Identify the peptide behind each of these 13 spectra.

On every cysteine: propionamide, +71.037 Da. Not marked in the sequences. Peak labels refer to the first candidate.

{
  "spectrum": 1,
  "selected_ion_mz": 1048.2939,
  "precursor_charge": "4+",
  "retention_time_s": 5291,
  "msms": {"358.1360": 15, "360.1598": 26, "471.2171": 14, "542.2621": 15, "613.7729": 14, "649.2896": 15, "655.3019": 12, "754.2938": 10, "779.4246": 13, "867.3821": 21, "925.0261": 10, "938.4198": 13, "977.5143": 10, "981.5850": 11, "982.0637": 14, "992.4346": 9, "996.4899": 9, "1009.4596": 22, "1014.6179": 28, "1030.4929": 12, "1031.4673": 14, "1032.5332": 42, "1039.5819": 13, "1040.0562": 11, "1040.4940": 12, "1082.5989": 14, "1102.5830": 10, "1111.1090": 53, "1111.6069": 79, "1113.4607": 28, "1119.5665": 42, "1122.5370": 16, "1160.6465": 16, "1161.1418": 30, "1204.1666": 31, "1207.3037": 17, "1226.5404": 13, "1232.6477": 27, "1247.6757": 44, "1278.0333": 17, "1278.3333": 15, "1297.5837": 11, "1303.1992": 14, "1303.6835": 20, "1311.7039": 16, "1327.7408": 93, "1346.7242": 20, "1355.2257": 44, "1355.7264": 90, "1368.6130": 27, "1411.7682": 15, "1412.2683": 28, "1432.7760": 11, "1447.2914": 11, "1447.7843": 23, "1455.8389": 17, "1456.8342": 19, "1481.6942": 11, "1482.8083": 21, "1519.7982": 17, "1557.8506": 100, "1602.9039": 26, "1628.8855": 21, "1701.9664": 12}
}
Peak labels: y8+ (1014.6179); y11+ (1327.7408); y12+ (1455.8389); y13+ (1602.9039); y14+ (1701.9664); y15++ (925.0261); y18++ (1082.5989); y19++ (1111.1090); y20++ (1160.6465); y21++ (1204.1666); y22++ (1247.6757); y23++ (1311.7039); y24++ (1355.2257); y25++ (1411.7682); y26++ (1447.2914); y27++ (1482.8083); b3+ (360.1598); b10+ (1113.4607); b11+ (1226.5404); b12+ (1297.5837); b13+ (1368.6130); b14+ (1481.6942); y19-NH3++ (1102.5830); y23-NH3++ (1303.1992); y24-NH3++ (1346.7242); y19++ 13C (1111.6069); y20++ 13C (1161.1418); y24++ 13C (1355.7264); y25++ 13C (1412.2683); y26++ 13C (1447.7843); y12+ 13C (1456.8342)
Potential peptides:
* VMEPDPNSENIAAISQSSVGSDLFVFKPSEPRPLYIQK | probable, 90%
Elemental formula: C187H293N47O60S; Mass error: +10.1 ppm; Neutral mass: 4189.146 Da

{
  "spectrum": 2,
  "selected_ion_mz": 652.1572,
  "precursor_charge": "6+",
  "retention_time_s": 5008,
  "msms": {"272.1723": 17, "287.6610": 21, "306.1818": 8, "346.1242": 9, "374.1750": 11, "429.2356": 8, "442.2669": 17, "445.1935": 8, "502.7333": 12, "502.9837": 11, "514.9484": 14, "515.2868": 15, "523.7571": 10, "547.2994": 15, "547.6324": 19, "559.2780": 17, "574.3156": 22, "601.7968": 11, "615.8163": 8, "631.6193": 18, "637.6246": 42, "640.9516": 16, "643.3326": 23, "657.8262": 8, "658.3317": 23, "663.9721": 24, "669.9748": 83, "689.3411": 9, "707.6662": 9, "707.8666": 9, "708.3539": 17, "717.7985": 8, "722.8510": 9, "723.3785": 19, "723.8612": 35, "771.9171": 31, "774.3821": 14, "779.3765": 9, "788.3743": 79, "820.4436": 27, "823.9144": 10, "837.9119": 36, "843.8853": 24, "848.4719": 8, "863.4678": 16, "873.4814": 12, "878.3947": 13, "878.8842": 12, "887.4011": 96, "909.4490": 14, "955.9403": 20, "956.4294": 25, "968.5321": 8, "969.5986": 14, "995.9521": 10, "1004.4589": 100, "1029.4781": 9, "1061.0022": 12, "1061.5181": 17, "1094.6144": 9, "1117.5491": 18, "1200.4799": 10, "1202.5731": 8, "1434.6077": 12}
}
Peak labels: y2+ (272.1723); y4+ (574.3156); y4++ (287.6610); y5+ (689.3411); y8+ (1029.4781); y13++ (843.8853); y14++ (887.4011); y15++ (955.9403); y15+++ (637.6246); y16++ (1004.4589); y16+++ (669.9748); y17++ (1061.0022); y17+++ (707.6662); b3+ (374.1750); b8+ (909.4490); b9++ (523.7571); b10+ (1117.5491); b10++ (559.2780); b11++ (615.8163); b13++ (723.8612); b14++ (788.3743); b15++ (837.9119); y14-H2O++ (878.3947); y14-NH3++ (878.8842); y16-NH3++ (995.9521); b14-H2O++ (779.3765); internal TDE (346.1242); internal TDEV (445.1935)
Potential peptides:
* MEIVDHALHALTDEVIIPHSGWEREPNEDCKPR | confident, 99%
Elemental formula: C169H263N49O54S2; Mass error: +5.5 ppm; Neutral mass: 3906.900 Da

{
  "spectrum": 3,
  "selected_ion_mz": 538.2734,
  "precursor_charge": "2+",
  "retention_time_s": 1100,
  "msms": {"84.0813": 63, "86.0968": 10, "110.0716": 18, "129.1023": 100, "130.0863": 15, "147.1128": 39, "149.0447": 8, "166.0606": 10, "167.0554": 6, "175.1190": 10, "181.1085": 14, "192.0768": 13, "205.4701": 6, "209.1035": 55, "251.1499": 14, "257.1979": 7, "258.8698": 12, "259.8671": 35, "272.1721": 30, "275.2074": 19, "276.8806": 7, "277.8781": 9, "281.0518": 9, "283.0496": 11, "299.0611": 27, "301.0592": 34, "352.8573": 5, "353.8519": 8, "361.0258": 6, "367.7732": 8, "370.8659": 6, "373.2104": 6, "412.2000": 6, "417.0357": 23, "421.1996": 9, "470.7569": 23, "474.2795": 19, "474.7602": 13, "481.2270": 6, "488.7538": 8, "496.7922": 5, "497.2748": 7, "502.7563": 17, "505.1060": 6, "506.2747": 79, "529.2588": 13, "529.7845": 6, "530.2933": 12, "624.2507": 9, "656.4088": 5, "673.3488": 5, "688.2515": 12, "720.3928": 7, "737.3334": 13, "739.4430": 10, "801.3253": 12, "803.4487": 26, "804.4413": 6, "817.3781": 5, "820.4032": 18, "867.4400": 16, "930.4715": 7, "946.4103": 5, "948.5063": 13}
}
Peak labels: y1+ (147.1128); y2+ (275.2074); y7+ (867.4400); y8++ (502.7563); b2+ (209.1035); b6+ (688.2515); b7+ (801.3253); y1-H2O+ (129.1023); y1-NH3+ (130.0863); y2-H2O+ (257.1979); y6-CH4SO+ (656.4088); y7-CH4SO+ (803.4487); y8-CH4SO++ (470.7569); b6-CH4SO+ (624.2507); a2+ (181.1085); precursor-CH4SO++ (506.2747); precursor-H2O++ (529.2588); immonium K-NH3 (84.0813); immonium L/I (86.0968); immonium H (110.0716)
Potential peptides:
* AHM[Oxidation]M[Oxidation]NAIKK | confident, 99%
Elemental formula: C44H78N14O13S2; Mass error: +0.8 ppm; Neutral mass: 1074.532 Da

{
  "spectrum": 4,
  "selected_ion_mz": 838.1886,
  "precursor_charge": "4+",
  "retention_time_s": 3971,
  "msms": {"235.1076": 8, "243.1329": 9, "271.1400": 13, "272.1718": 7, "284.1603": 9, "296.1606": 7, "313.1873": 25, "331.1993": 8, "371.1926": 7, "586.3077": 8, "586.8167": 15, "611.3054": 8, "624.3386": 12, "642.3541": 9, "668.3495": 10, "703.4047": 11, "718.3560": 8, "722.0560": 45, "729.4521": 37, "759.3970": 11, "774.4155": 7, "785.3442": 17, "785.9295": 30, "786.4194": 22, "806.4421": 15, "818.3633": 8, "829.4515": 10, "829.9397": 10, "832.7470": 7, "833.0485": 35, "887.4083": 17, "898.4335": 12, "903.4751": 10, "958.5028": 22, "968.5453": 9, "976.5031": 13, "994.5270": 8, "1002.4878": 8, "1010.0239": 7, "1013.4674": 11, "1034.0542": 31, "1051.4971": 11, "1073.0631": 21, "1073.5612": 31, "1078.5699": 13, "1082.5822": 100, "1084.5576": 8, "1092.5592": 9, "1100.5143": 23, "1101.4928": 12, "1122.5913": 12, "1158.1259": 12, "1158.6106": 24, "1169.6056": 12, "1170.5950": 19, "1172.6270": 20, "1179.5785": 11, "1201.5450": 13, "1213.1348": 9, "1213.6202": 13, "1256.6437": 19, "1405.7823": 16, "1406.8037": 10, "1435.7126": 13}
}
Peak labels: y7+ (729.4521); y13+ (1405.7823); y19++ (1034.0542); y20++ (1082.5822); y20+++ (722.0560); y21++ (1169.6056); y22++ (1213.1348); y23++ (1256.6437); y25+++ (903.4751); b3+ (313.1873); b6+ (642.3541); b3-NH3+ (296.1606); b6-H2O+ (624.3386); b10-H2O+ (994.5270); internal SPV (284.1603); internal SPVS (371.1926)
Potential peptides:
* QAILESPVSSCPPELANHPDAQHKPGTILTK | probable, 90%
Elemental formula: C146H237N41O47S; Mass error: +3.5 ppm; Neutral mass: 3348.725 Da

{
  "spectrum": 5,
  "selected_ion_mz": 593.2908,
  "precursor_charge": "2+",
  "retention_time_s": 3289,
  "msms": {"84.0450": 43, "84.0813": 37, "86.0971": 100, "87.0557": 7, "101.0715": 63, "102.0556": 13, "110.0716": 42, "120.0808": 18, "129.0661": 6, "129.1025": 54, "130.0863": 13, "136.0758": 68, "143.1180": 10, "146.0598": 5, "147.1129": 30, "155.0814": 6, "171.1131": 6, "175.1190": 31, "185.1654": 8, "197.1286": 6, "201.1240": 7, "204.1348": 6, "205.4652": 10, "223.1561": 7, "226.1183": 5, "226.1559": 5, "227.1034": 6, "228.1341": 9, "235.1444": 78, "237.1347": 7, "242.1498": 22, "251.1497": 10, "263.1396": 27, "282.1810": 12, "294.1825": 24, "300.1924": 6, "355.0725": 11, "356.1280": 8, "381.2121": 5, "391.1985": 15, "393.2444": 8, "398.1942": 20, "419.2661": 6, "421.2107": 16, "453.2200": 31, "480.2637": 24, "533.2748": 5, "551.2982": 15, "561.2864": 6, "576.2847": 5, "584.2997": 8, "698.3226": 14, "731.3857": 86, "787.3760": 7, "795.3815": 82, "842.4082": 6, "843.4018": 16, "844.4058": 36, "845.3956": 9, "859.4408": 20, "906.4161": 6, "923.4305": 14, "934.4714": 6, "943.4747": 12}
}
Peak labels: y1+ (175.1190); y4+ (480.2637); y5+ (551.2982); y6+ (698.3226); y7+ (795.3815); y7++ (398.1942); y8+ (923.4305); b2+ (263.1396); b3+ (391.1985); y5-H2O+ (533.2748); y7-CH4SO+ (731.3857); y8-CH4SO+ (859.4408); y8-NH3+ (906.4161); y8-H2O++ (453.2200); a2+ (235.1444); precursor-CH4SO++ (561.2864); immonium Q-NH3 (84.0450); immonium Q (101.0715); immonium F (120.0808); immonium Y (136.0758)
Potential peptides:
* YVQPM[Oxidation]ASFAR | confident, 99%
Elemental formula: C53H80N14O15S; Mass error: +1.9 ppm; Neutral mass: 1184.567 Da

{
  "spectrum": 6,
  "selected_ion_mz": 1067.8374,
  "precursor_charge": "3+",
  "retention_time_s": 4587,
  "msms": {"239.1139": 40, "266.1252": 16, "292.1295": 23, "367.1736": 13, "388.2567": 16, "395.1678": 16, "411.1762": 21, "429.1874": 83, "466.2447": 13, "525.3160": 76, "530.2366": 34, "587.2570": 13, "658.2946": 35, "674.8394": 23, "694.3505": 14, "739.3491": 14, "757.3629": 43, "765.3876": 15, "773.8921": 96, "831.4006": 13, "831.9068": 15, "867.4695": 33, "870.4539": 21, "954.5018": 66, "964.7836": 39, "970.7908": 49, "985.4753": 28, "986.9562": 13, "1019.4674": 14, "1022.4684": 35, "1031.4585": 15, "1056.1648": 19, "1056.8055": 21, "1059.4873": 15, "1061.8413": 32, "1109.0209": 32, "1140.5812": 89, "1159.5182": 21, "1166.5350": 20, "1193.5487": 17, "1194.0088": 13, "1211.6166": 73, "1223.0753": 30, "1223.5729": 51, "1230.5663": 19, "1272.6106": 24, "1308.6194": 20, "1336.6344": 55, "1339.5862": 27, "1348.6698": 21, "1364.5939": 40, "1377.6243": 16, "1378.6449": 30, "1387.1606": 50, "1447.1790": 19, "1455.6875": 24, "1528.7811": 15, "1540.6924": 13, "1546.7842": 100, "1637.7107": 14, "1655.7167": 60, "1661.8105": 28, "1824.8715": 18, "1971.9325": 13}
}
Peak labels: y3+ (388.2567); y4+ (525.3160); y8+ (867.4695); y9+ (954.5018); y10+ (1140.5812); y11+ (1211.6166); y12+ (1348.6698); y12++ (674.8394); y14+ (1546.7842); y14++ (773.8921); y15+ (1661.8105); y15++ (831.4006); y16+ (1824.8715); y17+ (1971.9325); y19++ (1109.0209); y20++ (1166.5350); y21++ (1223.0753); y22++ (1272.6106); y24++ (1336.6344); y25++ (1387.1606); y26++ (1455.6875); y26+++ (970.7908); b2+ (292.1295); b3+ (429.1874); b4+ (530.2366); b5+ (587.2570); b6+ (658.2946); b7+ (757.3629); b8+ (870.4539); b9+ (985.4753); b10+ (1159.5182); b11+ (1230.5663); b12+ (1377.6243); b13+ (1540.6924); b14+ (1655.7167); b18++ (1031.4585); y14-H2O+ (1528.7811); y14-NH3++ (765.3876); y25-NH3++ (1378.6449); y26-NH3++ (1447.1790); b3-H2O+ (411.1762); b7-H2O+ (739.3491); b14-H2O+ (1637.7107); b18-H2O++ (1022.4684); precursor-H2O+++ (1061.8413); internal HT (239.1139); internal QH (266.1252); internal QHT (367.1736); y15++ 13C (831.9068); y21++ 13C (1223.5729)
Potential peptides:
* YQHTGAVLDCAFYDPTHAWSGGLDHQLK | confident, 99%
Elemental formula: C144H205N39O43S; Mass error: +4.0 ppm; Neutral mass: 3200.490 Da

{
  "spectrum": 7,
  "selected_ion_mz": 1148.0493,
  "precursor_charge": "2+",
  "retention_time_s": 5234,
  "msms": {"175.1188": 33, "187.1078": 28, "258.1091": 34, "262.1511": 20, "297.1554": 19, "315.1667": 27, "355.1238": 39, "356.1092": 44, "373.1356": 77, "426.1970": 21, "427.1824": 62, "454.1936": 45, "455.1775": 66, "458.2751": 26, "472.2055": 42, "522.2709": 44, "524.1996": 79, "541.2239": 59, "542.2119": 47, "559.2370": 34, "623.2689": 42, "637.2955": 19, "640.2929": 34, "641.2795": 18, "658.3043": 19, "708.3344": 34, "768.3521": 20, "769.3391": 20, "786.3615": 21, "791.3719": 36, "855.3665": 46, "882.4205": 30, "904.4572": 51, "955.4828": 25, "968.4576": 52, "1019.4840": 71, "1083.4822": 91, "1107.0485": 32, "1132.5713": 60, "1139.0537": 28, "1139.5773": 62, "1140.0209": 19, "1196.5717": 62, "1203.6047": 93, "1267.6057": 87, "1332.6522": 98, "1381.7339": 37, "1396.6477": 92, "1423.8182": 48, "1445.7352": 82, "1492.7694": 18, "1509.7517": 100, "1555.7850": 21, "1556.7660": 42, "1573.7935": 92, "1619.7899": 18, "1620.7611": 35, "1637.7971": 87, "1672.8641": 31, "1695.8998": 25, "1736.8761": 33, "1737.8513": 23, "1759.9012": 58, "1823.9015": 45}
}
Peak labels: y1+ (175.1188); y2+ (262.1511); y4+ (522.2709); y5+ (637.2955); y6+ (708.3344); y7+ (855.3665); y8+ (968.4576); y9+ (1083.4822); y10+ (1196.5717); y11+ (1267.6057); y12+ (1396.6477); y14+ (1637.7971); y15+ (1736.8761); y16+ (1823.9015); y18++ (1019.4840); b2+ (258.1091); b3+ (373.1356); b4+ (472.2055); b5+ (559.2370); b6+ (658.3043); b7+ (786.3615); y4-CH4SO+ (458.2751); y7-CH4SO+ (791.3719); y8-CH4SO+ (904.4572); y10-CH4SO+ (1132.5713); y11-CH4SO+ (1203.6047); y12-CH4SO+ (1332.6522); y13-CH4SO+ (1445.7352); y14-CH4SO+ (1573.7935); y14-H2O+ (1619.7899); y14-NH3+ (1620.7611); y15-CH4SO+ (1672.8641); y16-CH4SO+ (1759.9012); b3-H2O+ (355.1238); b3-NH3+ (356.1092); b4-H2O+ (454.1936); b4-NH3+ (455.1775); b5-H2O+ (541.2239); b5-NH3+ (542.2119); b6-H2O+ (640.2929); b6-NH3+ (641.2795); b7-H2O+ (768.3521); b7-NH3+ (769.3391); b8-NH3+ (882.4205); precursor-H2O++ (1139.0537); internal VS (187.1078); internal SVQ-H2O (297.1554); internal SVQ (315.1667)
Potential peptides:
* QEDVSVQLEALDIM[Oxidation]ADM[Oxidation]LSR | confident, 99%
Elemental formula: C94H159N25O37S2; Mass error: +3.1 ppm; Neutral mass: 2294.084 Da

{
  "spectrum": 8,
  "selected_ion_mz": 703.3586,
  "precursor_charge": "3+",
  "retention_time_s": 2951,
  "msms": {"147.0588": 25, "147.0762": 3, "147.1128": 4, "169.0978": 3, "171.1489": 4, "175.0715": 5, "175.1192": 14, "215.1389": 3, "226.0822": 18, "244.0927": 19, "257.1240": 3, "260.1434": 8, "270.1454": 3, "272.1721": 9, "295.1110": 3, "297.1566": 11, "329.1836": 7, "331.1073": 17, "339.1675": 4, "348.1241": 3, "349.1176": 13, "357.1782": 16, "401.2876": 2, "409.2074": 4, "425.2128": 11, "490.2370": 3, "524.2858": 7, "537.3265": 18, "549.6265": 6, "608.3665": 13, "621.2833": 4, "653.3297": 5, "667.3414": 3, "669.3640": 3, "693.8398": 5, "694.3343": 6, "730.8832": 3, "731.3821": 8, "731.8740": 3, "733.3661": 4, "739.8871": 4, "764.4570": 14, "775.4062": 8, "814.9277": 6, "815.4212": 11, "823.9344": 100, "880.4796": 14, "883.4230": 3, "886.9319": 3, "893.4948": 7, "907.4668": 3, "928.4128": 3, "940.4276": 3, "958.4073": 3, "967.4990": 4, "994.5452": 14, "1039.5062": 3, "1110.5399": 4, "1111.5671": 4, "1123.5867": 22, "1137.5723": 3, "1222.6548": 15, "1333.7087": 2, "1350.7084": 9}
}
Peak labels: y1+ (175.1192); y4+ (537.3265); y5+ (608.3665); y7+ (764.4570); y8+ (893.4948); y9+ (994.5452); y10+ (1123.5867); y11+ (1222.6548); y12+ (1350.7084); y13++ (739.8871); y14++ (775.4062); y15++ (823.9344); y16++ (880.4796); y17++ (967.4990); b2+ (175.0715); b3+ (349.1176); y12-NH3++ (667.3414); y13-H2O++ (730.8832); y13-NH3++ (731.3821); y15-H2O++ (814.9277); y15-NH3++ (815.4212); b3-H2O+ (331.1073); a2+ (147.0762); internal PA (169.0978); internal QQ (257.1240); internal PAQ (297.1566); internal QVE-H2O (339.1675); internal QVE (357.1782); internal PAQQ (425.2128); internal PAQQV (524.2858); internal PAQQVE (653.3297)
Potential peptides:
* SSCLPAQQVETEGVAPHKR | confident, 99%
Elemental formula: C88H146N28O30S; Mass error: +2.8 ppm; Neutral mass: 2107.054 Da

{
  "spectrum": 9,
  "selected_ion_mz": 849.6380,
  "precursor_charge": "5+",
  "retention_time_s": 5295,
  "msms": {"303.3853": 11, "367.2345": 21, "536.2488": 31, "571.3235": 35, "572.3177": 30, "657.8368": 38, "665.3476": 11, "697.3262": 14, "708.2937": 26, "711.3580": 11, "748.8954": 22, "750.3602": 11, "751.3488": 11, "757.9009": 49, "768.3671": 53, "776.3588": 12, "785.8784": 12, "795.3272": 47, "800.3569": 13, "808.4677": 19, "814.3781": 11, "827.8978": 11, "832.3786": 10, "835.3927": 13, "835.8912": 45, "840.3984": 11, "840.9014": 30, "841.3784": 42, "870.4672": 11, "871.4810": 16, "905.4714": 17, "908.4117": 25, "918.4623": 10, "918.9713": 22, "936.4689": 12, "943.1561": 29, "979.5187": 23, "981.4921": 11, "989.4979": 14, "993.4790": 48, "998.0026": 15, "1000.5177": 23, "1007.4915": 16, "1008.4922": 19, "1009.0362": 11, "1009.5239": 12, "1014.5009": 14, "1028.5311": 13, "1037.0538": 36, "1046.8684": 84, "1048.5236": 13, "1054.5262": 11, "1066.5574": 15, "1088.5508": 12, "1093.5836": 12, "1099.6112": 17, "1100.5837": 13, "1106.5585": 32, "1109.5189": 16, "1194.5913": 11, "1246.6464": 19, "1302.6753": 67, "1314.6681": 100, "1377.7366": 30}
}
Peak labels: y5+ (536.2488); y7+ (708.2937); y8+ (795.3272); y9+ (908.4117); y10+ (1007.4915); y17++ (905.4714); y19++ (998.0026); y20++ (1054.5262); y26+++ (943.1561); y28+++ (1014.5009); b6+ (697.3262); b7+ (768.3671); b9+ (993.4790); b10+ (1106.5585); b12+ (1302.6753); b26+++ (981.4921); b28+++ (1046.8684); y14-H2O++ (711.3580); y16-NH3++ (840.3984); y19-NH3++ (989.4979); b7-H2O+ (750.3602); b7-NH3+ (751.3488); b10-H2O+ (1088.5508); y10+ 13C (1008.4922)
Potential peptides:
* GPVWQEAPQLPVDPHRDTILNAIEQHPVVVISGDTGCGK | probable, 90%
Elemental formula: C187H295N53O58S; Mass error: +1.2 ppm; Neutral mass: 4243.154 Da

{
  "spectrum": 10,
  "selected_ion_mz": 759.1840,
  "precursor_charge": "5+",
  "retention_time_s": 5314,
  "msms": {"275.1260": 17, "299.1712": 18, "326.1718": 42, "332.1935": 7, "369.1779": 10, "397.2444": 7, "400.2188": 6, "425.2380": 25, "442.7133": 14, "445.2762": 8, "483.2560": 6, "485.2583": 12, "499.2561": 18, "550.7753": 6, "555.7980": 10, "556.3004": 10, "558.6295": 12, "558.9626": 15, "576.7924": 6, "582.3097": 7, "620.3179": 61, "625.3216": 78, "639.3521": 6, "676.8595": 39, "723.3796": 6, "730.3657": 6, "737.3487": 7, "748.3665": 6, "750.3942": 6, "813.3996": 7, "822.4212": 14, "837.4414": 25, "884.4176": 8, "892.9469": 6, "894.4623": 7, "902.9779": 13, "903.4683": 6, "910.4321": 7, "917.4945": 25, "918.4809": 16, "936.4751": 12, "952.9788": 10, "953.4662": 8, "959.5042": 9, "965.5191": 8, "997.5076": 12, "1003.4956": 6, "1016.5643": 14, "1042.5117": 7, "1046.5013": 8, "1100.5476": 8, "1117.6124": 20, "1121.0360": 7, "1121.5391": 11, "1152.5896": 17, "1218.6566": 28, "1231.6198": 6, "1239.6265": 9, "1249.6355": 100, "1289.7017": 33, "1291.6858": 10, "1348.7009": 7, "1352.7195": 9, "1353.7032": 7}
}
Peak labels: y3+ (332.1935); y4+ (445.2762); y6+ (639.3521); y7+ (813.3996); y10+ (1152.5896); y10++ (576.7924); y11+ (1249.6355); y11++ (625.3216); y12+ (1348.7009); y15++ (837.4414); y15+++ (558.6295); b2+ (275.1260); b4+ (485.2583); b6+ (737.3487); b6++ (369.1779); b7+ (884.4176); b7++ (442.7133); b8+ (997.5076); b8++ (499.2561); b9++ (555.7980); b10+ (1239.6265); b10++ (620.3179); b11+ (1352.7195); b11++ (676.8595); b13++ (822.4212); y11-H2O+ (1231.6198); y13-H2O++ (730.3657); b15-NH3++ (892.9469); internal GIQ (299.1712); internal EPV (326.1718); internal PVEV (425.2380); internal PLHDFI (723.3796); b9++ 13C (556.3004); y15+++ 13C (558.9626)
Potential peptides:
* HHPLHDFILELYQTGSTEPVEVPPELCHGIQGK | confident, 99%
Elemental formula: C171H259N45O51S; Mass error: +1.6 ppm; Neutral mass: 3790.884 Da

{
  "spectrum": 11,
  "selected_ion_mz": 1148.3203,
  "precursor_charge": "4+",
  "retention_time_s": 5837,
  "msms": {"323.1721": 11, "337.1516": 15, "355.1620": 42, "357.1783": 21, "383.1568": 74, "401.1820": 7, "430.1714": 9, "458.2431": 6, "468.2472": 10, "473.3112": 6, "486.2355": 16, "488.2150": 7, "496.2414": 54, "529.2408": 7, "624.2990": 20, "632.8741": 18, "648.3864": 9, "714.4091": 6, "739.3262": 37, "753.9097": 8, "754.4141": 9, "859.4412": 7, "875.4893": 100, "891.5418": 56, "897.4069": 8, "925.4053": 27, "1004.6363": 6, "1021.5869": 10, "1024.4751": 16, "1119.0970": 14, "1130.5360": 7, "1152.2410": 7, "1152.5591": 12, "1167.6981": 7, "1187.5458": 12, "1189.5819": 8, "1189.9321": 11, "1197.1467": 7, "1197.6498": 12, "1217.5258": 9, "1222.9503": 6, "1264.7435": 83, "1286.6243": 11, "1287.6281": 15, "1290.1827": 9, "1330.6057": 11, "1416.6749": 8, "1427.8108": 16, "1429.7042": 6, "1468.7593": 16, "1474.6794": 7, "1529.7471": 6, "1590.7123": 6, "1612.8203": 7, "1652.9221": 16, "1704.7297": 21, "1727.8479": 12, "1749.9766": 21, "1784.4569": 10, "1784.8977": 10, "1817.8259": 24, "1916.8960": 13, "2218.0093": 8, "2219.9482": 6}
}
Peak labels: y4+ (473.3112); y8+ (891.5418); y9+ (1004.6363); y10+ (1167.6981); y11+ (1264.7435); y11++ (632.8741); y12+ (1427.8108); y12++ (714.4091); y14+ (1652.9221); y15+ (1749.9766); y15++ (875.4893); y19++ (1119.0970); y20++ (1197.1467); y21++ (1290.1827); y24++ (1468.7593); y29+++ (1189.5819); b4+ (383.1568); b5+ (496.2414); b6+ (624.2990); b7+ (739.3262); b8+ (925.4053); b9+ (1024.4751); a4+ (355.1620); a5+ (468.2472); a8+ (897.4069); internal PPQ (323.1721); internal LQD (357.1783); internal DWV (401.1820); internal QDW (430.1714); internal PPQY (486.2355); internal PNFE (488.2150); internal QDWV (529.2408); internal PAHITK (648.3864); y20++ 13C (1197.6498)
Potential peptides:
* [Gln->pyro-Glu]-QDGVLQDWVIDDCIGNWWRPNFEPPQYPYIPAHITKPK | probable, 90%
Elemental formula: C215H305N53O58S; Mass error: +5.5 ppm; Neutral mass: 4589.252 Da

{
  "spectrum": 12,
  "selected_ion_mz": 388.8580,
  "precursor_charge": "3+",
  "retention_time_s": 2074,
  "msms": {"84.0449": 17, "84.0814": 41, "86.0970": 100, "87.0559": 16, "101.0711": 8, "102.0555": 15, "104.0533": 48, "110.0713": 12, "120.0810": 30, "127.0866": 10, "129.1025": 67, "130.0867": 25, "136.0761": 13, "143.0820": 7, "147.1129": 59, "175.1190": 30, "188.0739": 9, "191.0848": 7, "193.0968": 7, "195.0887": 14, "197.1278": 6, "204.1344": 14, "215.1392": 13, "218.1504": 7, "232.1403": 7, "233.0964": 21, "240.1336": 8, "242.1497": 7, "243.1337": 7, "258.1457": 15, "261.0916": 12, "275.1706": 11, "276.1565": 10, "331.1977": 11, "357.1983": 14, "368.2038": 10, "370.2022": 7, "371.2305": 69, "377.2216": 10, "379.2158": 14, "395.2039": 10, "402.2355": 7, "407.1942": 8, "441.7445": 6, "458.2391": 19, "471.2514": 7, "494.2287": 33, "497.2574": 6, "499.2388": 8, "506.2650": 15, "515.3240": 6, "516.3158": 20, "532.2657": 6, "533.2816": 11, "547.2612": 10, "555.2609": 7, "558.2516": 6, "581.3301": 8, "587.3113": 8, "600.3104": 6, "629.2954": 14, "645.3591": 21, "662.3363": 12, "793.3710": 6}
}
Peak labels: y1+ (147.1129); y2+ (276.1565); y3+ (407.1942); y4+ (494.2287); y7+ (793.3710); b5+ (558.2516); y1-H2O+ (129.1025); y1-NH3+ (130.0867); y2-H2O+ (258.1457); a1+ (87.0559); immonium E-H2O (84.0449); immonium K-NH3 (84.0814); immonium L/I (86.0970); immonium E (102.0555); immonium M (104.0533)
Potential peptides:
* NEKGEISMEK | confident, 99%
Elemental formula: C47H81N13O19S; Mass error: +2.5 ppm; Neutral mass: 1163.552 Da

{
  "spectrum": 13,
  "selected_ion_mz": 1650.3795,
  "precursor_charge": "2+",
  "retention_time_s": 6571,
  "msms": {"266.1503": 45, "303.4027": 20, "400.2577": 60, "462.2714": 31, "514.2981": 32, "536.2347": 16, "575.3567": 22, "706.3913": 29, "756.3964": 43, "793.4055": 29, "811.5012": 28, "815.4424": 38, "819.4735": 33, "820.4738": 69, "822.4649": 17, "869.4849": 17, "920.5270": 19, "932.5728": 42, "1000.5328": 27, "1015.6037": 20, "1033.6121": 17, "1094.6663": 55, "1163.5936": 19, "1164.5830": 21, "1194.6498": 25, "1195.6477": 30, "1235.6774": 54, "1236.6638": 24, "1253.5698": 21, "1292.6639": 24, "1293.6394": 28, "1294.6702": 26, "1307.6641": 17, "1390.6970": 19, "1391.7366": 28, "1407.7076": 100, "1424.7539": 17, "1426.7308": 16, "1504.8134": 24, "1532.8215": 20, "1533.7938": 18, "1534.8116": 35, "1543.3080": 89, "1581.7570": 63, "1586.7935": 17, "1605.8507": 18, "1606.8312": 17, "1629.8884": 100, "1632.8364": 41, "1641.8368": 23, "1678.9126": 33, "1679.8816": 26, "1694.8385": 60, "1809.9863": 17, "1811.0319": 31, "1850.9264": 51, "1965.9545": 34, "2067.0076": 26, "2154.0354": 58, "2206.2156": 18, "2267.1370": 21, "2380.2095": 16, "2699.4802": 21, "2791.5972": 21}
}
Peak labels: y4+ (400.2577); y5+ (514.2981); y7+ (756.3964); y8+ (869.4849); y9+ (1000.5328); y10+ (1163.5936); y12+ (1407.7076); y13+ (1581.7570); y14+ (1694.8385); y16+ (1850.9264); y17+ (1965.9545); y18+ (2067.0076); y19+ (2154.0354); y20+ (2267.1370); y21+ (2380.2095); y28++ (1543.3080); b9+ (920.5270); b10+ (1033.6121); y11-NH3+ (1293.6394); y12-NH3+ (1390.6970); b5-H2O+ (462.2714); b10-H2O+ (1015.6037); precursor-NH3++ (1641.8368); internal PPA (266.1503); internal PPAPVL (575.3567)
Potential peptides:
* TLPPAPVLMLLSTDGVLCPFYMINQNPGVK | confident, 99%
Elemental formula: C151H243N35O41S3; Mass error: +8.4 ppm; Neutral mass: 3298.744 Da

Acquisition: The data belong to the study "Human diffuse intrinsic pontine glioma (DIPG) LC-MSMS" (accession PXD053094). The sample material stems from Homo sapiens. The peptides result from digestion with trypsin. Recorded with HCD fragmentation (instrument: Q Exactive HF).